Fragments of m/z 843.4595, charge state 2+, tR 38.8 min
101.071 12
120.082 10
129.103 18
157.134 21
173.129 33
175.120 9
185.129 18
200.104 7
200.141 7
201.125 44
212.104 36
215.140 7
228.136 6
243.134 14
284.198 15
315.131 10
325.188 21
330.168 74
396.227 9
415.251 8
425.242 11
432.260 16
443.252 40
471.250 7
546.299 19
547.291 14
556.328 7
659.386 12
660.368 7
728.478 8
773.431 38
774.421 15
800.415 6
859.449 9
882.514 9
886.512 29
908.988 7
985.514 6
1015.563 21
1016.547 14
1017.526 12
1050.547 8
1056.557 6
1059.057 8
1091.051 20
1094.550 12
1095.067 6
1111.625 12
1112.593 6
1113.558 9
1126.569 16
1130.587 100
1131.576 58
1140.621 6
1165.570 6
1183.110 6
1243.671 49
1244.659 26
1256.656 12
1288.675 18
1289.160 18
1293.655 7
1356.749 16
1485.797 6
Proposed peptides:
1. SLELIDELNINGTVR: 0.99
Modified residues: none
Calculated mass: 1684.8996 Da
Error: +2.9 ppm
Explained intensity: 52%
Bond coverage: 11 of 14
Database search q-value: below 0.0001
Source protein: Coenzyme F420 hydrogenase subunit alpha (fruA, Q6LXG9)
Organism: Methanococcus maripaludis
Observed mass: 1684.904 Da
Order not shown by the fragments: S1-L2, G12-V14
Peak labels: 173.129 (a(2)), 175.120 (y(1)), 200.141 (LN-28 internal), 201.125 (b(2)), 215.140 (LE-28 internal), 228.136 (LN internal), 243.134 (LE internal), 330.168 (b(3)), 425.242 (b(4)-18), 432.260 (y(4)), 443.252 (b(4)), 471.250 (ELID internal), 546.299 (y(5)), 659.386 (y(6)), 773.431 (y(7)), 800.415 (b(7)), 886.512 (y(8)), 1015.563 (y(9)), 1113.558 (y(10)-17), 1130.587 (y(10)), 1140.621 (b(10)), 1243.671 (y(11)), 1356.749 (y(12)), 1485.797 (y(13))

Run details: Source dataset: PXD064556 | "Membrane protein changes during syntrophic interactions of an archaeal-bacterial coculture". The study's record names Nitratidesulfovibrio vulgaris str. Hildenborough and Methanococcus maripaludis S2. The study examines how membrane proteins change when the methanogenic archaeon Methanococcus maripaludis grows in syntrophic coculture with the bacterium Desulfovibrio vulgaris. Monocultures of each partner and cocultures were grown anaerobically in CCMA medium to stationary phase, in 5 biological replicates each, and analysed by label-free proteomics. Sample conditions: material: whole cells; medium: CCMA medium, anaerobic, 37 °C; time: stationary phase. The proteins underwent trypsin digestion. Acquisition details: instrument Orbitrap Exploris 480, fragmentation HCD.